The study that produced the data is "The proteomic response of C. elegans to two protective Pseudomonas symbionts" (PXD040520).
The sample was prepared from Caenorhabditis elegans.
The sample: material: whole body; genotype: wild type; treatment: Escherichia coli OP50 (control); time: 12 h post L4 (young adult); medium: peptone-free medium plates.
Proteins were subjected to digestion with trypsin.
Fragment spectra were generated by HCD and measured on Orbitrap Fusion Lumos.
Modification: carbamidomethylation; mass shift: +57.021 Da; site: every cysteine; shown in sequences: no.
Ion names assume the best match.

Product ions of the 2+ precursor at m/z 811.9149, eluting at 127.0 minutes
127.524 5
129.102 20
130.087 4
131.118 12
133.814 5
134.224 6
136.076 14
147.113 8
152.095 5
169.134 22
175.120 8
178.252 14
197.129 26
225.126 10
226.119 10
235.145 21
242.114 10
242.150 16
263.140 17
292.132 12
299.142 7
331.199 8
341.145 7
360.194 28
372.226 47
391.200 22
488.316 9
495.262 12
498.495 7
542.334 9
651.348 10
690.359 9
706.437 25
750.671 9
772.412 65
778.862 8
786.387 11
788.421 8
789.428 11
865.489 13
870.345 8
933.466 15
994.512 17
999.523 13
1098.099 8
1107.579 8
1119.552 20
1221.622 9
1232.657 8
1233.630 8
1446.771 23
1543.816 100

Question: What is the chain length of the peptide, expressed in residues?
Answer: Length: 13 residues.

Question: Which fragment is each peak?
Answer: y1 147.113 | y3 372.226 | y5 542.334 | y8 933.466 | y9 1119.552 | b2 263.140 | b3 391.200 | b5 690.359 | y1-H2O 129.102 | y1-NH3 130.087 | a2 235.145 | imm. Y 136.076

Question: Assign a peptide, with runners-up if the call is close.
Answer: VYQIWFEDGLPQK (99%)